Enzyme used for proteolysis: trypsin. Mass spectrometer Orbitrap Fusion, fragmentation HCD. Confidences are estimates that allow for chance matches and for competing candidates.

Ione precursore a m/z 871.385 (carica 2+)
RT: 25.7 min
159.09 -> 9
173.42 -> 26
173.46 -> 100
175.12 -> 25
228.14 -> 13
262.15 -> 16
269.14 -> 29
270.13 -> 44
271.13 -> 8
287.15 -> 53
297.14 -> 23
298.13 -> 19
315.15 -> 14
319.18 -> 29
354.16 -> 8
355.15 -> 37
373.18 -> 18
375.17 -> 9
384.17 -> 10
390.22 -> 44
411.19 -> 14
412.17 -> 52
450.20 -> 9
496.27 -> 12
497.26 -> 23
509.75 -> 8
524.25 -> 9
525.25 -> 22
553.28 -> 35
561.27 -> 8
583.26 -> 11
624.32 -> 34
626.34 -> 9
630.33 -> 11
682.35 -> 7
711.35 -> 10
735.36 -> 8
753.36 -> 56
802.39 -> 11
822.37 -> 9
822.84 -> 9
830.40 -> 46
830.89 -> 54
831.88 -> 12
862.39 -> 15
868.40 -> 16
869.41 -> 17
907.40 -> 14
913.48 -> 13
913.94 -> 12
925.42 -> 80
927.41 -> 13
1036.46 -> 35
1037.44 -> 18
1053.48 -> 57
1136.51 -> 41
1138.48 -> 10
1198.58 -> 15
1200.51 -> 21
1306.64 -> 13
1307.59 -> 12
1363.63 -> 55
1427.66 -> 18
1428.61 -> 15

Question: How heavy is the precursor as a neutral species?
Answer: 1740.755 Da, obtained as 2 × (m/z − 1.00728).

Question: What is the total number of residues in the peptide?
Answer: Residue count: 16.

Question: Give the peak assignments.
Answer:
- y1 +R, 175.12
- y2 +S, 262.15
- y3 +G, 319.18
- y4 +A, 390.22
- y5 +Y, 553.28
- y6 +A, 624.32
- y7 +E, 753.36
- y8 +D, 868.40
- y9 +G, 925.42
- y10 +Q, 1053.48
- y11 +M[+15.9949], 1200.51
- y14 +GGL, 1427.66
- b2 +QW, 315.15
- y7-H2O, 735.36
- y9-H2O, 907.40
- y10-NH3, 1036.46
- y11-CH4SO, 1136.51
- b2-H2O, 297.14
- b3-H2O, 354.16
- b3-NH3, 355.15
- b4-NH3, 412.17
- b5-NH3, 525.25
- a2, 287.15
- p-H2O++, 862.39
- internal GGL, 228.14
- internal GGLM[+15.9949], 375.17
- Imm-W, 159.09

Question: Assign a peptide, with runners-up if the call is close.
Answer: QWGGLM[+15.9949]QGDEAYAGSR 0.99

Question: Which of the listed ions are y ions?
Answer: y1, y2, y3, y4, y5, y6, y7, y8, y9, y10, y11 and y14.

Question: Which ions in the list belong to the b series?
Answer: b2.